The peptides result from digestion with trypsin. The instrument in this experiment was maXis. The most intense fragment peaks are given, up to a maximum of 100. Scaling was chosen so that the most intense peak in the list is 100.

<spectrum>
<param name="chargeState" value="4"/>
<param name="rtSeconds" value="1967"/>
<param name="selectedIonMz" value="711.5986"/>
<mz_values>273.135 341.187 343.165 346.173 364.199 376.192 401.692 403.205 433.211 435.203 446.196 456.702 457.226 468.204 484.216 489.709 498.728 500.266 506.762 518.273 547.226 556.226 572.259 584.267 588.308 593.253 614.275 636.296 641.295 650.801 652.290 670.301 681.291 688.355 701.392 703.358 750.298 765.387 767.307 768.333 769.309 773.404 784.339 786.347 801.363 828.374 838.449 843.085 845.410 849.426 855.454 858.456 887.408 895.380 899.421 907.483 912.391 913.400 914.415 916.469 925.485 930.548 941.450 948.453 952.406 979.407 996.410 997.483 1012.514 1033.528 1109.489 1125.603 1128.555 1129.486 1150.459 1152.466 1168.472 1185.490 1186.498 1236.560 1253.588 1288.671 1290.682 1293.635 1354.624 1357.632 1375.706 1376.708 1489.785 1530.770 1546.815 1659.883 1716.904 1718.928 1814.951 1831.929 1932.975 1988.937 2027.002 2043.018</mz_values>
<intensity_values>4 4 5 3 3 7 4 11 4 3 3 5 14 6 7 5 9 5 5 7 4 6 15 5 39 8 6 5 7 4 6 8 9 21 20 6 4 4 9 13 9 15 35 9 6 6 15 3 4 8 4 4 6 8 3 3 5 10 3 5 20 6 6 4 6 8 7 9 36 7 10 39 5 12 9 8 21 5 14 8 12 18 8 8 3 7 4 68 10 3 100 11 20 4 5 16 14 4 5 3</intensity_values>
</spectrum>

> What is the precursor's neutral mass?
It comes to 2842.365 Da, via (m/z − 1.00728) × 4.

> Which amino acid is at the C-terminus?
Arginine, written R.

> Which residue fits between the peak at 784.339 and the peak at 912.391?
Peak-to-peak difference 128.052; matches glutamine (Q), residue mass 128.059.

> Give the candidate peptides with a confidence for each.
NWRDPDQTDGLGLSYLSSHIANVER
Reliability: almost certain, 99%
Competing matches: none close

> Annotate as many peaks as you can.
  1125.603 y10
  588.308 y5
  1012.514 y9
  784.339 b6
  1168.472 b10-NH3
  688.355 y12²⁺
  925.485 y8
  701.392 y6
  1288.671 y11
  838.449 y7
  572.259 b4
  773.404 y14²⁺
  457.226 b3
  767.307 b6-NH3
  593.253 b10²⁺
  895.380 b7-NH3
  484.216 RDPD internal
  996.410 b8-NH3
  556.226 b9-NH3²⁺
  652.290 b5-NH3
  456.702 b7²⁺
  1185.490 b10
  1128.555 b20²⁺
  506.762 y9²⁺
  912.391 b7
  858.456 y16²⁺
  1375.706 y12
  273.135 a2
  2043.018 y19-NH3
  907.483 y8-H2O

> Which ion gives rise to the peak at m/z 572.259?
Identity of m/z 572.259: b4 - the first 4 residues (NWRD), charge 1+.